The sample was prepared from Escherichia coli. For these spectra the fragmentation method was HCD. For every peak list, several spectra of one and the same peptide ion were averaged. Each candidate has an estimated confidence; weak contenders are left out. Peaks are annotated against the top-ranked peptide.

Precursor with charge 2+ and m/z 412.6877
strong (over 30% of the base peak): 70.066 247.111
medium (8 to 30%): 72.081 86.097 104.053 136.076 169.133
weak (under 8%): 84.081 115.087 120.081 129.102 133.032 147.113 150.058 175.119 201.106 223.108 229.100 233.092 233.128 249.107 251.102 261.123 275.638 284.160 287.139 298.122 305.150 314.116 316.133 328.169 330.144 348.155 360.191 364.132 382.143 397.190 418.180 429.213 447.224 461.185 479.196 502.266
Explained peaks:
- 70.066: imm P
- 247.111: y2
- 136.076: imm Y
- 104.053: imm M
- 72.081: imm V
- 150.058: y1
- 364.132: b3-H2O
- 251.102: b2
- 328.169: y3-H2O
- 233.092: b2-H2O
- 223.108: a2
- 479.196: b4
- 298.122: int SMP-H2O
- 316.133: int SMP
- 229.100: y2-H2O
- 382.143: b3
- 461.185: b4-H2O
Peptide call: YSMPVPM
Confidence: 99%
PTMs: none; Chemical formula: C37H57N7O10S2; Calculated monoisotopic mass: 823.3608 Da; Backbone bonds with an ion: 5 of 6; Source protein: Enolase (eno, P0A6P9); Organism: Escherichia coli